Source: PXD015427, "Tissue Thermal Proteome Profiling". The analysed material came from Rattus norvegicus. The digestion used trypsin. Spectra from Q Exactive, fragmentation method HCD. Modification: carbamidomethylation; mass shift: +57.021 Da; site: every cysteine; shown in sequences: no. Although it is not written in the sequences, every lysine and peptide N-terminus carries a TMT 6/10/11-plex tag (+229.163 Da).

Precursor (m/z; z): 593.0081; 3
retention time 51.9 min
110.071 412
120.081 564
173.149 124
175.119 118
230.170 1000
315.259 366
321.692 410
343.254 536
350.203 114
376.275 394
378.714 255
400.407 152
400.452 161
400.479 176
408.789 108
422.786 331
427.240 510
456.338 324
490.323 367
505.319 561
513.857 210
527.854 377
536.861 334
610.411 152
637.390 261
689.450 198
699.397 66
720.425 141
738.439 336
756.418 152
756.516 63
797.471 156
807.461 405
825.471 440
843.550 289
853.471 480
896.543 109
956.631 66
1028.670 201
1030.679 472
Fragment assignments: y1 +K at 376.275; y2 +E at 505.319; y3++ +H at 321.692; y4 +G at 699.397; y4++ at 350.203; y5 +G at 756.418; y5++ at 378.714; y6 +P at 853.471; y6++ at 427.240; b1 +L at 343.254; b2 +F at 490.323; b3 +F at 637.390; b4 +T at 738.439; b5 +S at 825.471; b4-H2O at 720.425; b5-H2O at 807.461; a1 at 315.259; a5 at 797.471; imm H at 110.071; imm F at 120.081; cleaved tag at 230.170
Call: LFFTSVPGGHEK - very strong
Mods: only the fixed ones
Chemical formula: C78[13C]8H131N17[15N]2O21
Calculated mass: 1775.9976 Da
Matched intensity: 67%
Backbone bonds with an ion: 11 of 11
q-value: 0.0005
Neutral mass: 1776.002 Da
Residues the ladder does not order: none